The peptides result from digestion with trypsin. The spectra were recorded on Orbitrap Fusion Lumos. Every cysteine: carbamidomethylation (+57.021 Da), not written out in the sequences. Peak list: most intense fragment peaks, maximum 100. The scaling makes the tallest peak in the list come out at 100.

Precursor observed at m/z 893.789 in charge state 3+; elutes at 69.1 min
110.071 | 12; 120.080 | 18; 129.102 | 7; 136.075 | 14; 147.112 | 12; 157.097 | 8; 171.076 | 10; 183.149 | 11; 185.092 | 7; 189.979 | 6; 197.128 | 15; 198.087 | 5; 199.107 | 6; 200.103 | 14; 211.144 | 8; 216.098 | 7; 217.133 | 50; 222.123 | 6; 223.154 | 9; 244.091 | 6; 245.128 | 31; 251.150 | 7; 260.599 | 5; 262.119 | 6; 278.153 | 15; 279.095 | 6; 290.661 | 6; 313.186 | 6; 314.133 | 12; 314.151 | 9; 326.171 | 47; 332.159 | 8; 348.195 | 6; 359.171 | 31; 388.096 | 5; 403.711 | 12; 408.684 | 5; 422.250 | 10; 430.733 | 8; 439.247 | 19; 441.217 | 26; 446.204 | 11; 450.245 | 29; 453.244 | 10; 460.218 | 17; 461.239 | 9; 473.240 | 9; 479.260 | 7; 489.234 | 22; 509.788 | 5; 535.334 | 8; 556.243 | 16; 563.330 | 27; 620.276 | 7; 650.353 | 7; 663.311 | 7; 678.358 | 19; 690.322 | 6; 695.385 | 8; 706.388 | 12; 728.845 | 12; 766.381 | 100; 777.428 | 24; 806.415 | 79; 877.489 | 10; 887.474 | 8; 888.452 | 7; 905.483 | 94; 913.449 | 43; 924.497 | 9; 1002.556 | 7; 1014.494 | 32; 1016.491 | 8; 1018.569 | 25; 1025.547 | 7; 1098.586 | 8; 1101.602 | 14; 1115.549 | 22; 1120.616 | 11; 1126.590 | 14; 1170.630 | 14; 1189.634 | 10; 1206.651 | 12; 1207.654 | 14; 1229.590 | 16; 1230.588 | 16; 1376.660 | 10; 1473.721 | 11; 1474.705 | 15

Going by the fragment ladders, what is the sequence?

Given a precursor m/z of 893.789 and a charge of 3+, the neutral mass equals 2678.345 Da.

The y series is read from the C-terminus and starts from water plus a proton (19.018):
y1 147.112: +128.094 = K
y2 278.153: +131.041 = M
y3 441.217: +163.064 = Y
y4 556.243: +115.026 = D
y6 766.381: +210.138 = a gap that may be L/I + P (this step gives no order)
y7 913.449: +147.068 = F
y8 1014.494: +101.045 = T
y9 1115.549: +101.055 = T
y10 1229.590: +114.041 = N
y11 1376.660: +147.070 = F
y12 1473.721: +97.061 = P
Interval from the last y ion to the full peptide (MH+): 1205.63 = residues not identified by this step

Series: b; read from: N-terminus; start: a proton (1.007):
b2 200.103: +199.096 = a gap that may be A + Q (this step gives no order)
b3 313.186: +113.083 = L/I
b4 450.245: +137.059 = H
b5 563.330: +113.085 = L/I
b6 678.358: +115.028 = D
b7 806.415: +128.057 = Q
b8 905.483: +99.068 = V
b9 1018.569: +113.086 = L/I
b11 1206.651: +188.082 = a gap that may be S + T (this step gives no order)

Together the steps give {199.096}LHLDQVL{188.082}PFNTTF{210.138}DYMK, with each open stretch written as its mass. L is written for L/I.

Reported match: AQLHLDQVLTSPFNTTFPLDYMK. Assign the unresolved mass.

199.096 = AQ (calculated 199.096)
188.082 = TS (calculated 188.080)
210.138 = PL (calculated 210.137)
Calculated mass 2678.341 Da; observed 2678.345 Da.

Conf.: 99%
Labelled peaks: 110.07: imm H, 120.08: imm F, 129.10: y1-H2O, 136.08: imm Y, 147.11: y1, 157.10: internal-SP-CO, 183.15: internal-PL-CO, 185.09: internal-SP, 198.09: internal-NT-H2O, 200.10: b2, 211.14: internal-PL, 216.10: internal-NT, 217.13: internal-PF-CO, 223.15: internal-LH-CO, 244.09: internal-DQ, 245.13: internal-PF, 251.15: internal-LH, 262.12: internal-FN, 278.15: y2, 279.10: internal-DY, 313.19: b3, 314.15: internal-SPF-H2O, 326.17: internal-PLD, 332.16: internal-SPF, 359.17: internal-PFN, 403.71: b7^2+, 422.25: a4, 441.22: y3, 446.20: internal-SPFN, 450.25: b4, 453.24: b8^2+, 460.22: internal-PFNT, 473.24: internal-FPLD, 479.26: internal-LHLD, 489.23: internal-PLDY, 509.79: b9^2+, 535.33: a5, 556.24: y4, 563.33: b5, 620.28: internal-PLDYM, 678.36: b6, 728.85: y12-NH3^2+, 766.38: y6, 806.42: b7, 877.49: a8, 887.47: b8-H2O, 888.45: b8-NH3, 905.48: b8, 913.45: y7, 1014.49: y8, 1018.57: b9, 1101.60: b10-H2O, 1115.55: y9, 1189.63: b11-NH3, 1206.65: b11, 1207.65: b11 13C, 1229.59: y10, 1230.59: y10 13C, 1376.66: y11, 1473.72: y12